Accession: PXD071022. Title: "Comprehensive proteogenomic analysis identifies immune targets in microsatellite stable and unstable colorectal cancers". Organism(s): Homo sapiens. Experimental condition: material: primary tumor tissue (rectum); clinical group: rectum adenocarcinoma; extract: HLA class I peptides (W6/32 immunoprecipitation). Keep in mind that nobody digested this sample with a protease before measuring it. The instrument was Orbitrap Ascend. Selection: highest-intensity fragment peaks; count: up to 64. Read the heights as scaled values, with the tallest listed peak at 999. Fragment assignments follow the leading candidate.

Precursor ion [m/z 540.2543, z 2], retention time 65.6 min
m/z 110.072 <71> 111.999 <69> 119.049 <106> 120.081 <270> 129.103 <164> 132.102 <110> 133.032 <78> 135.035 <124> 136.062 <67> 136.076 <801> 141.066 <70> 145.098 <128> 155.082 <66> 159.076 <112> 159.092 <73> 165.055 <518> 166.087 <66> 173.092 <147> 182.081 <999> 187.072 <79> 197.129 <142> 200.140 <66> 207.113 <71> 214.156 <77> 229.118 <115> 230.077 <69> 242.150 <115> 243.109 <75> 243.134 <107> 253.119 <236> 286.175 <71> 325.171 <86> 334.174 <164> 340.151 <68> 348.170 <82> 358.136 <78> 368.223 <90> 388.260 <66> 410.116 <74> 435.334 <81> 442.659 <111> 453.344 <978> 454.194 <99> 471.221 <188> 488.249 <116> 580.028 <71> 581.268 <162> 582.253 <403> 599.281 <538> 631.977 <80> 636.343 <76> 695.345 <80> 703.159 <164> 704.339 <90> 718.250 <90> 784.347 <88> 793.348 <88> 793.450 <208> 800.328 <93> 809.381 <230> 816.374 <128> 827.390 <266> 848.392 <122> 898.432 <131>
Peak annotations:
mz,ion
136.076,imm. Y
159.076,int DA-CO
182.081,y1
187.072,int DA
214.156,a2
229.118,int LD
230.077,int DN
242.150,b2
243.109,int NQ
253.119,y2
340.151,b3-NH3
358.136,int DNQ
454.194,b4-NH3
471.221,b4
581.268,b5-H2O
582.253,b5-NH3
599.281,b5
809.381,b7-H2O
827.390,b7
898.432,b8
What it could be:
1. QLDNQLDAY (99%)
PTMs: none; Chemical formula: C46H70N12O18; Monoisotopic mass: 1078.4931 Da; Precursor mass error: +0.9 ppm; Intensity explained: 45%; Bonds covered: 5 of 8; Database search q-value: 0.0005; Protein's organism: Homo sapiens; Neutral mass: 1078.494 Da; Residues the ladder does not order: Q1-L2, D3-N4, L6-D7